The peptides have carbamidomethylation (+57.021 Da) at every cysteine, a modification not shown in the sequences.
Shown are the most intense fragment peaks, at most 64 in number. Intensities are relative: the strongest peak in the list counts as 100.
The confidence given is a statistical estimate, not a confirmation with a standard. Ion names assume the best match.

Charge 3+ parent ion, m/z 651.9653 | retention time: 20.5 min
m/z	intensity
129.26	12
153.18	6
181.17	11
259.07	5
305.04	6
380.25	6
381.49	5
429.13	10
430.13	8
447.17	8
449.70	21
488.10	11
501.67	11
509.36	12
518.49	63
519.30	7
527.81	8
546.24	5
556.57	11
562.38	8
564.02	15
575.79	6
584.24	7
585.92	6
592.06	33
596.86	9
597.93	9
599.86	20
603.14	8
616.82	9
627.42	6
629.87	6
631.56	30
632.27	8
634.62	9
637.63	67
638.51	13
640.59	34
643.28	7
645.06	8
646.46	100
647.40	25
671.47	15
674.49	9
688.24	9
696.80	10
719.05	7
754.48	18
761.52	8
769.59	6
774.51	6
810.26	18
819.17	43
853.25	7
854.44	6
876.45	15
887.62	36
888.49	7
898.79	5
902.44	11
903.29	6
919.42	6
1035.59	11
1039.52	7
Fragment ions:
546.24: y4
674.49: y5 +K
761.52: y6 +S
449.70: y7^2 +H
1035.59: y8 +H
518.49: y8^2
575.79: y9^2 +D
696.80: y11^2 +EI
754.48: y12^2 +D
819.17: y13^2 +E
887.62: y14^2 +H
592.06: y14^3
181.17: b1 +(carb)-H
447.17: b3 +HE
562.38: b4 +D
919.42: b7 +EID
640.59: b10^2 +HHS
769.59: b12^2 +KE
509.36: y8-H2O^2
429.13: b3-H2O
Best hit: (carb)-HHEDEIDHHSKEIER (0.65); alternatively anything else (0.35)
Neutral mass: 1952.874 Da

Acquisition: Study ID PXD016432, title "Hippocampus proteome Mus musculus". Biological source: Mus musculus. Protease: trypsin. Acquired on Orbitrap Fusion ETD with HCD. Fragment masses are of low resolution, good to about 0.5 m/z.